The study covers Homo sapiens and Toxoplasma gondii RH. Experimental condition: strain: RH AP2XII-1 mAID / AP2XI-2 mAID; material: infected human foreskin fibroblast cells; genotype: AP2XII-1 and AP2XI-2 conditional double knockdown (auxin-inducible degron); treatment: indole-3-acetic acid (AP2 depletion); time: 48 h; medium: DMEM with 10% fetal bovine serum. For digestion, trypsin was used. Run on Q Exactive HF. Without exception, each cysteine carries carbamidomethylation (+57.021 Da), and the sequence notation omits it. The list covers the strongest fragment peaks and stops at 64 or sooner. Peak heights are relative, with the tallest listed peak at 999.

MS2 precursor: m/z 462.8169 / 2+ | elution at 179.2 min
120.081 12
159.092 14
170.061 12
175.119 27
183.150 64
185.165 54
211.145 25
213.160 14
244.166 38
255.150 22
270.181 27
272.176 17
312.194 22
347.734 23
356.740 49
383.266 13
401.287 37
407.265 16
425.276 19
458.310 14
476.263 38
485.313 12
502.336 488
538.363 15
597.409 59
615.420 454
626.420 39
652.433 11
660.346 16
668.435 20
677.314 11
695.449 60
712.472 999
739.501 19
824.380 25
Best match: VLPLTLLR
Match probability: 0.99
Also possible: none in contention
Molecular formula: C44H81N11O10
Precursor mass error: +2.7 ppm
Matched intensity: 87%
Backbone bonds with an ion: 5 of 7
From protein: U6 snRNA-associated Sm-like protein LSm4 (LSM4, A0A125YMX4)
Position in protein: 2-9
Order taken from the database: V1-L2
Peak assignments:
* 175.119 = y1
* 183.150 = int. LP-CO
* 185.165 = a2
* 211.145 = int. LP
* 213.160 = b2
* 312.194 = int. PLT
* 347.734 = y6-H2O(2+)
* 356.740 = y6(2+)
* 401.287 = y3
* 425.276 = int. LPLT
* 485.313 = y4-NH3
* 502.336 = y4
* 538.363 = int. PLTLL
* 597.409 = y5-H2O
* 615.420 = y5
* 695.449 = y6-NH3
* 712.472 = y6